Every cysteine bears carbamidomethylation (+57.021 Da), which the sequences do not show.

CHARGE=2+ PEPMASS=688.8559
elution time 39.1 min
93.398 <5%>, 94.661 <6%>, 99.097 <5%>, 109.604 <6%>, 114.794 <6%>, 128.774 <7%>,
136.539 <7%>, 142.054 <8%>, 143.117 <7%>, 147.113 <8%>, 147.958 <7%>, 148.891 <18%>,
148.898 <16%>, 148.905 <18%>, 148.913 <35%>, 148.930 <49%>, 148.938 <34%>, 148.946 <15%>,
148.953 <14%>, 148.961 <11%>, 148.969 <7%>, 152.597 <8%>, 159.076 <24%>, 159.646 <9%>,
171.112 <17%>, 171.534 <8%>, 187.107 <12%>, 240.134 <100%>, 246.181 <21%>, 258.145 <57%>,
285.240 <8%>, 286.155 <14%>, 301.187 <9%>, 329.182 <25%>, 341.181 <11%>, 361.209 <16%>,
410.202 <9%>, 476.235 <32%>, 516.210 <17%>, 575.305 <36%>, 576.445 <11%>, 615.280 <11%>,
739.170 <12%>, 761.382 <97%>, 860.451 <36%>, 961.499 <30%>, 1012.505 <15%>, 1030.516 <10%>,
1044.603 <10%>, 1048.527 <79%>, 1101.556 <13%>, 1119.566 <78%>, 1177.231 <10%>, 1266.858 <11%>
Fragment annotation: [(240.134, "b3-H2O"), (761.382, "y6"), (1048.527, "y9"), (1119.566, "y10"), (258.145, "b3"), (575.305, "y5"), (860.451, "y7"), (476.235, "y4"), (961.499, "y8"), (329.182, "b4"), (159.076, "b2"), (246.181, "y2"), (516.210, "int. WVDD"), (171.112, "int. VA"), (361.209, "y3"), (286.155, "int. VW"), (1101.556, "y10-H2O"), (187.107, "int. SV"), (1030.516, "y9-H2O"), (301.187, "a4"), (147.113, "y1"), (143.117, "int. VA-CO")]
Likeliest peptide: ASVASTVWVDDVK
Estimated probability: 99%
Mods: none; Elemental formula: C61H97N15O21; Calculated mass: 1375.6983 Da; Mass error: -0.8 ppm; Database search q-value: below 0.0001; Stretches of unproven order: A1-S2

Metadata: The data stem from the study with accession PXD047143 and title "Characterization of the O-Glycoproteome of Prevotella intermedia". The sample is from Prevotella intermedia ATCC 25611 = DSM 20706. Experimental condition: strain: ATCC 25611. Peptides were produced with trypsin as the protease. Analysis was carried out on Orbitrap Fusion Lumos.